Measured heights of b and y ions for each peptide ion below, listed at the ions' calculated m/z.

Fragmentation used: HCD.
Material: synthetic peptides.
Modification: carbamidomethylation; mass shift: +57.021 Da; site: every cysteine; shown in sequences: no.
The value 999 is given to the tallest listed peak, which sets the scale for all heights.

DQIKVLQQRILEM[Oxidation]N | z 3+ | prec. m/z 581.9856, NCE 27
133.061;796 y1
243.140;26 b4^2
244.093;400 b2
280.096;155 y2
357.177;81 b3
409.139;52 y3
555.325;452 b9^2
584.340;56 b5
611.867;256 b10^2
668.409;494 b11^2
694.390;57 y11^2
697.424;48 b6
732.930;999 b12^2
750.932;112 y12^2
806.448;481 b13^2
919.467;43 y7

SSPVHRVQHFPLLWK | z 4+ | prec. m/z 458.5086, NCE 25
147.113;41 y1
175.071;168 b2
328.710;135 y5^2
333.192;40 y2
392.540;19 b10^3
402.244;40 y6^2
446.276;44 y3
470.774;8 y7^2
487.614;53 y11^3
514.773;154 b9^2
520.637;42 y12^3
552.988;999 y13^3
559.360;28 y4
581.998;59 y14^3
588.307;55 b10^2
656.413;192 y5
662.388;7 y10^2
693.375;6 b12^2
730.917;122 y11^2
749.917;8 b13^2
780.452;24 y12^2
803.481;17 y6

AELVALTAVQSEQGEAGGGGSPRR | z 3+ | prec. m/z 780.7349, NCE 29
175.119;24 y1
201.087;378 b2
314.171;334 b3
315.178;58 y6^2
407.718;10 y9^2
413.239;85 b4
428.273;7 y3
484.277;67 b5
500.750;6 y11^2
564.779;26 y12^2
597.361;22 b6
629.300;13 y13^2
672.816;60 y14^2
698.408;12 b7
736.845;86 y15^2
743.391;4 y8
769.445;5 b8
786.380;214 y16^2
814.428;23 y9
821.898;264 y17^2
872.422;632 y18^2
928.964;490 y19^2
943.470;8 y10
964.483;999 y20^2
1000.492;6 y11
1014.017;355 y21^2
1070.559;145 y22^2
1128.550;7 y12